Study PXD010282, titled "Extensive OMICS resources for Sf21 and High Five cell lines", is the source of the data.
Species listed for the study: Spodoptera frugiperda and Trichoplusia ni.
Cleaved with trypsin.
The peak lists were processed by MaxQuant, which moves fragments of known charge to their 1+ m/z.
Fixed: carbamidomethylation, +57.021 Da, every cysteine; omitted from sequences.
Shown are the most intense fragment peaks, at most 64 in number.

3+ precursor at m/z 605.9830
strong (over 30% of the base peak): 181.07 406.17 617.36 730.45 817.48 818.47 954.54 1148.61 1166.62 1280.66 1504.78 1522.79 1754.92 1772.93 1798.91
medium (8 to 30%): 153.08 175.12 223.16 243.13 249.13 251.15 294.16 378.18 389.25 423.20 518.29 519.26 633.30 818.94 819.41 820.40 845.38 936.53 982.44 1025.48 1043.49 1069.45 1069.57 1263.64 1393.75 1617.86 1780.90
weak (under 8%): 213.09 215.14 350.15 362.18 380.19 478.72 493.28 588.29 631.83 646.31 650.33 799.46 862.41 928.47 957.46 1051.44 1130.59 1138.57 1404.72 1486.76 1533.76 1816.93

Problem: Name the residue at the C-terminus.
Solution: R = arginine.

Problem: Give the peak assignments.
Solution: 175.12 (y1) | 389.25 (y3) | 518.29 (y4) | 617.36 (y5) | 730.45 (y6) | 817.48 (y7) | 954.54 (y8) | 1069.57 (y9) | 1166.62 (y10) | 1280.66 (y11) | 1393.75 (y12) | 1522.79 (y13) | 181.07 (b1) | 294.16 (b2) | 423.20 (b3) | 650.33 (b5) | 862.41 (b7) | 936.53 (y8-18) | 1148.61 (y10-18) | 1263.64 (y11-17) | 631.83 (y11-18^2) | 1504.78 (y13-18) | 1617.86 (y14-18) | 633.30 (b5-17) | 845.38 (b7-17) | 982.44 (b8-17) | 153.08 (a1) | 213.09 (int PD) | 215.14 (int TL) | 243.13 (int LE) | 350.15 (int PDH)

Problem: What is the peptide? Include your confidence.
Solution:
1. [Carbamyl]-HLEINPDHSIVETLR (probable, 85%)

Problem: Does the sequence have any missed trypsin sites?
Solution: Zero.

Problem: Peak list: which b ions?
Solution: b1, b2, b3, b5 and b7.

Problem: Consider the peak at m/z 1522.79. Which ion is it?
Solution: The identity of the m/z 1522.79 peak is y13: the last 13 residues (EINPDHSIVETLR), charge 1+.

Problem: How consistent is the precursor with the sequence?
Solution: The expected m/z is 605.9831, making the error -0.2 ppm.